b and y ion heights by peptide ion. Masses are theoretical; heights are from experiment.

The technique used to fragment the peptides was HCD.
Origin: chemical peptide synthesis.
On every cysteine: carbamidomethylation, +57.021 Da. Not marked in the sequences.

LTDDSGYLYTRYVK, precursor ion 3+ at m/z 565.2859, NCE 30
147.113;20 [y1]
215.139;200 [b2]
330.166;20 [b3]
471.774;20 [y7(2+)]
581.816;50 [y9(2+)]
625.332;140 [y10(2+)]
666.393;80 [y5]
682.846;160 [y11(2+)]
740.359;539 [y12(2+)]
790.883;999 [y13(2+)]
829.457;110 [y6]
942.541;90 [y7]
1105.604;30 [y8]
1162.625;40 [y9]
1249.658;20 [y10]

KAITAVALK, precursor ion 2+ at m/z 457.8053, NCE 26
147.113;260 [y1]
200.139;130 [b2]
260.197;110 [y2]
313.223;100 [b3]
328.211;20 [b7(2+)]
331.234;120 [y3]
430.302;60 [y4]
485.308;30 [b5]
501.340;80 [y5]
584.377;100 [b6]
602.387;360 [y6]
655.414;230 [b7]
715.471;689 [y7]
768.498;200 [b8]
786.508;999 [y8]

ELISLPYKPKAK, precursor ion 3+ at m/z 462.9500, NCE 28
147.113;30 [y1]
218.150;20 [y2]
243.134;50 [b2]
416.258;999 [y7(2+)]
443.298;110 [y4]
472.800;190 [y8(2+)]
516.316;609 [y9(2+)]
571.393;40 [y5]
572.858;360 [y10(2+)]
629.400;20 [y11(2+)]
734.456;40 [y6]
831.509;250 [y7]

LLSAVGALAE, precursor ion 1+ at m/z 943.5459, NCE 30
148.060;55 [y1]
219.098;233 [y2]
227.175;301 [b2]
314.207;274 [b3]
332.182;137 [y3]
385.245;424 [b4]
403.219;27 [y4]
460.240;68 [y5]
484.313;274 [b5]
541.334;178 [b6]
559.309;178 [y6]
612.372;999 [b7]
630.346;41 [y7]
725.456;219 [b8]
796.493;82 [b9]

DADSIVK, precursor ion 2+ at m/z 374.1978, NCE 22
147.113;160 [y1]
187.071;310 [b2]
246.181;120 [y2]
302.098;50 [b3]
316.684;30 [y6(2+)]
359.265;40 [y3]
389.130;20 [b4]
446.297;210 [y4]
502.214;20 [b5]
561.324;999 [y5]
632.361;100 [y6]

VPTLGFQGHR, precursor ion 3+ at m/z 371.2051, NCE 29
156.593;10 [y2(2+)]
175.119;290 [y1]
185.103;50 [y3(2+)]
197.128;130 [b2]
249.133;50 [y4(2+)]
312.178;100 [y2]
322.667;80 [y5(2+)]
351.178;190 [y6(2+)]
369.199;719 [y3]
407.720;200 [y7(2+)]
458.243;110 [y8(2+)]
468.282;30 [b5]
497.258;340 [y4]
506.770;70 [y9(2+)]
644.326;150 [y5]
701.348;999 [y6]
814.432;350 [y7]
915.480;230 [y8]

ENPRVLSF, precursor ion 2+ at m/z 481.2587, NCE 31
166.086;999 [y1]
253.118;360 [y2]
359.716;80 [y6(2+)]
596.315;90 [b5]
709.399;160 [b6]
718.425;789 [y6]
796.431;170 [b7]

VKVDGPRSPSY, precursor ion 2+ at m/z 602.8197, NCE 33
182.081;40 [y1]
228.171;280 [b2]
269.113;20 [y2]
327.239;140 [b3]
366.166;60 [y3]
442.266;70 [b4]
453.198;20 [y4]
499.287;10 [b5]
512.283;40 [b10(2+)]
553.285;420 [y10(2+)]
609.299;10 [y5]
706.352;110 [y6]
752.441;10 [b7]
763.373;899 [y7]
839.473;30 [b8]
878.400;579 [y8]
977.469;999 [y9]
1023.558;10 [b10]
1105.564;30 [y10]

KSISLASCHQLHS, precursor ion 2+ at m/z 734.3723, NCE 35
106.050;541 [y1]
216.134;250 [b2]
243.109;999 [y2]
329.218;250 [b3]
356.193;291 [y3]
416.250;125 [b4]
484.251;333 [y4]
556.779;333 [b10(2+)]
570.267;167 [y10(2+)]
621.310;250 [y5]
626.809;125 [y11(2+)]
670.325;167 [y12(2+)]
681.851;458 [b12(2+)]
781.341;125 [y6]
868.373;500 [y7]
939.410;583 [y8]
984.493;291 [b9]
1052.494;291 [y9]
1112.552;208 [b10]
1139.526;500 [y10]
1225.636;208 [b11]
1339.642;250 [y12]

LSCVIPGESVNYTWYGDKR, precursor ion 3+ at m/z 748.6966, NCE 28
175.119;10 [y1]
201.123;30 [b2]
303.214;100 [y2]
361.154;70 [b3]
460.222;140 [b4]
475.262;20 [y4]
573.307;40 [b5]
638.326;20 [y5]
694.833;10 [y11(2+)]
787.865;40 [y13(2+)]
824.405;30 [y6]
836.392;999 [y14(2+)]
892.934;230 [y15(2+)]
925.453;50 [y7]
942.468;40 [y16(2+)]
943.455;10 [b9]
1022.483;30 [y17(2+)]
1065.999;20 [y18(2+)]
1088.516;30 [y8]
1202.559;40 [y9]
1388.659;10 [y11]

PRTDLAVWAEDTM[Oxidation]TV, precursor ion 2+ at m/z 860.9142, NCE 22
219.134;172 [y2]
366.169;212 [y3]
467.217;131 [y4]
470.236;101 [b4]
582.244;172 [y5]
583.320;81 [b5]
627.809;81 [b11(2+)]
654.357;262 [b6]
678.333;192 [b12(2+)]
711.287;182 [y6]
751.851;454 [b13(2+)]
753.425;999 [b7]
782.324;363 [y7]
939.505;585 [b8]
968.403;605 [y8]
1010.542;323 [b9]
1138.509;71 [y10]
1139.584;333 [b10]
1254.611;242 [b11]
1355.659;141 [b12]

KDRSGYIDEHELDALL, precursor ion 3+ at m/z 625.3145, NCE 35
132.102;639 [y1]
244.129;40 [b2]
245.186;110 [y2]
601.283;270 [b10(2+)]
665.805;480 [b11(2+)]
707.347;40 [b6]
722.347;190 [b12(2+)]
779.860;999 [b13(2+)]
815.379;789 [b14(2+)]
820.431;60 [b7]
871.921;140 [b15(2+)]
935.458;190 [b8]
1064.501;80 [b9]

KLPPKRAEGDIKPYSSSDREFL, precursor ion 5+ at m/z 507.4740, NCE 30
132.102;681 [y1]
242.186;287 [b2]
279.170;91 [y2]
364.877;45 [b10(3+)]
383.690;30 [y6(2+)]
481.249;15 [y12(3+)]
531.975;121 [b14(3+)]
546.812;741 [b10(2+)]
560.986;136 [b15(3+)]
564.314;121 [y4]
600.780;30 [y10(2+)]
603.354;151 [b11(2+)]
667.401;106 [b12(2+)]
679.341;348 [y5]
700.024;45 [y18(3+)]
721.370;999 [y12(2+)]
732.375;30 [y19(3+)]
752.397;45 [b20(3+)]
766.373;348 [y6]
853.405;106 [y7]
940.437;45 [y8]
1092.616;76 [b10]

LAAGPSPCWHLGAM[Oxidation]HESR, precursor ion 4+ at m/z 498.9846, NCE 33
175.119;150 [y1]
185.128;589 [b2]
256.166;60 [b3]
262.151;180 [y2]
264.630;20 [y4(2+)]
313.187;20 [b4]
391.194;40 [y3]
402.177;60 [y7(2+)]
458.719;90 [y8(2+)]
499.556;500 [y12(3+)]
527.248;170 [y9(2+)]
528.253;130 [y4]
528.566;60 [y13(3+)]
560.917;110 [y14(3+)]
620.288;150 [y10(2+)]
700.303;160 [y11(2+)]
748.830;999 [y12(2+)]
792.346;320 [y13(2+)]
803.346;270 [y7]
840.872;70 [y14(2+)]
869.383;50 [y15(2+)]
916.431;170 [y8]
1053.489;90 [y9]
1239.569;30 [y10]